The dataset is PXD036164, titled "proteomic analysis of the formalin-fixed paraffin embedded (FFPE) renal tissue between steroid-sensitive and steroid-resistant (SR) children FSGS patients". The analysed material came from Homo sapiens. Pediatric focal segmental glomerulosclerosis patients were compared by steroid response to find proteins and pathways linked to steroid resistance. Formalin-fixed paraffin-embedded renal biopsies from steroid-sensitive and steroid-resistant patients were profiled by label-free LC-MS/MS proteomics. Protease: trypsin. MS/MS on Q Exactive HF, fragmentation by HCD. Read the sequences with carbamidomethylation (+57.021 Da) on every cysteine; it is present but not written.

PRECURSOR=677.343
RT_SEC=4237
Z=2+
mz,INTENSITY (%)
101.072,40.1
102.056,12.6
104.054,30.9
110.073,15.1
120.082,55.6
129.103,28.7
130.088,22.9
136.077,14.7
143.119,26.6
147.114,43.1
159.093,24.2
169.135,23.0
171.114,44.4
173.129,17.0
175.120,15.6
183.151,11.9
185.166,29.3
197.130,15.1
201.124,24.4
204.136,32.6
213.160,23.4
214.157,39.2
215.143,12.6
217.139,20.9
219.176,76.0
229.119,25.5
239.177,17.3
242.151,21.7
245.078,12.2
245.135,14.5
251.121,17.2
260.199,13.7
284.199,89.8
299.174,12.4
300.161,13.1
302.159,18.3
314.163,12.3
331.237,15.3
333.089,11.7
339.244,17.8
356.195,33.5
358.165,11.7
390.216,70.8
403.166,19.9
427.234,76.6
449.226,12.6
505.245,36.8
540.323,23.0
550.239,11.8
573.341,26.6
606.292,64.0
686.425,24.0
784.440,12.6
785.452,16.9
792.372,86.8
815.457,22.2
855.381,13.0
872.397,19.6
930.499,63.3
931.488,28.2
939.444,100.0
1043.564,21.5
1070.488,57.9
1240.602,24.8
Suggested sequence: LGLMFWTDWGK (confidence 0.99)
PTMs: none; Theoretical neutral mass: 1352.6587 Da; Cleavages seen: 10 of 10; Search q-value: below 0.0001; Protein match: Low-density lipoprotein receptor-related protein 2 (LRP2, P98164); Position in protein: 4196-4206; Measured neutral mass: 1352.671 Da; Residues the ladder does not order: none
Labelled peaks: 939.444 -> y_7+, 284.199 -> b_3+, 792.372 -> y_6+, 390.216 -> y_3+, 606.292 -> y_5+, 1070.488 -> y_8+, 120.082 -> immonium F, 171.114 -> b_2+, 147.114 -> y_1+, 505.245 -> y_4+, 204.136 -> y_2+, 104.054 -> immonium M, 129.103 -> y_1-H2O+, 143.119 -> a_2+, 1240.602 -> y_10+, 159.093 -> immonium W, 130.088 -> y_1-NH3+, 217.139 -> int. LM-CO, 403.166 -> int. WTD, 245.135 -> int. LM, 449.226 -> int. GLMF